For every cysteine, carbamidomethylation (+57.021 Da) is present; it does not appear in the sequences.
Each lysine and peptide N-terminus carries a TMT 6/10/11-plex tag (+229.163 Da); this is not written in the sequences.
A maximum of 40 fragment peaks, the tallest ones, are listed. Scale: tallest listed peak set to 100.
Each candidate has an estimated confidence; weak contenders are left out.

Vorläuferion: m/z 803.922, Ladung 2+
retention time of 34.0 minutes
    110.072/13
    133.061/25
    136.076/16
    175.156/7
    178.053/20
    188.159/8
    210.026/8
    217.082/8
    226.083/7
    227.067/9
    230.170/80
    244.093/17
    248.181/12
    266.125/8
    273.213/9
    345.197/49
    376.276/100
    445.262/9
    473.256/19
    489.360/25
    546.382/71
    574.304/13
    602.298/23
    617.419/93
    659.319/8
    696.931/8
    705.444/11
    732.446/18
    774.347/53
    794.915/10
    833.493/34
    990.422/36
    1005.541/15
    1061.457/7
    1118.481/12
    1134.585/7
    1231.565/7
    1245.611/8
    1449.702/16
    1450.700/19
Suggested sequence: DQEGDTDAGLK (almost certain)
Theoretical neutral mass: 1605.8252 Da
Explained intensity: 79%
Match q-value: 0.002
Precursor neutral mass: 1605.829 Da
Specificity: one end was not made by the enzyme
Peak labels: y1 376.276 | y2 489.360 | y3 546.382 | y4 617.419 | y5 732.446 | y6 833.493 | y8 1005.541 | y9 1134.585 | b1 345.197 | b2 473.256 | b3 602.298 | b4 659.319 | b5 774.347 | b7 990.422 | b8 1061.457 | b9 1118.481 | b10 1231.565 | y10-NH3 1245.611 | a2 445.262 | a3 574.304 | precursor-H2O++ 794.915 | internal DT 217.082 | internal DAG 244.093 | whole tag 230.170

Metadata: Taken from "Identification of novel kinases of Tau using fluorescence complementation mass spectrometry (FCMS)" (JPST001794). The material is from Homo sapiens. Sample conditions: treatment: in vitro phosphorylation by ZAP70. Peptides were produced with trypsin as the protease.